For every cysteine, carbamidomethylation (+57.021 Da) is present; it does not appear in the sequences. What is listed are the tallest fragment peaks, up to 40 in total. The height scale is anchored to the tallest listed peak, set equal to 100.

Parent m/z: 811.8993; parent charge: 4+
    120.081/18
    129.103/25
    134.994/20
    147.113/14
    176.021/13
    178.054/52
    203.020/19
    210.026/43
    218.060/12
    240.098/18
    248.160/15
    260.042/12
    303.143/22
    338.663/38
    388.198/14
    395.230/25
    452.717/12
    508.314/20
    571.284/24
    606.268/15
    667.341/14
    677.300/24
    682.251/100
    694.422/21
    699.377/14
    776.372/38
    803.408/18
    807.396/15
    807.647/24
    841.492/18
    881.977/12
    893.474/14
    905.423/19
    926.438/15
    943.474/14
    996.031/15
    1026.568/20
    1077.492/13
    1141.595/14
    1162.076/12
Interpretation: QQTQHAVEGDCDIH[Oxidation]VLKQDGQFSVLFTK (0.35)
Measured neutral mass: 3243.568 Da
Peak assignments: imm(F) (120.081); y1-H2O (129.103); y1 (147.113); b2-NH3 (240.098); y2 (248.160); b5-H2O^2+ (303.143); b6-H2O^2+ (338.663); b7-H2O^2+ (388.198); y3 (395.230); b8-H2O^2+ (452.717); y4 (508.314); b5-NH3 (606.268); b6-NH3 (677.300); y6 (694.422); y12^2+ (699.377); b7-NH3 (776.372); precursor-H2O^4+ (807.396); precursor-NH3^4+ (807.647); y7 (841.492); y15^2+ (881.977); b8-NH3 (905.423); y17^2+ (996.031); y9 (1026.568); y10 (1141.595); y20^2+ (1162.076)

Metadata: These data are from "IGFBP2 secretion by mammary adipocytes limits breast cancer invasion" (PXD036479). The analysed material came from Homo sapiens. Conditions of this sample: material: conditioned medium; extract: GFP-trap immunoprecipitation after DTBP cross-linking. Protease used: trypsin. The instrument was Q Exactive HF, and the fragmentation method was HCD.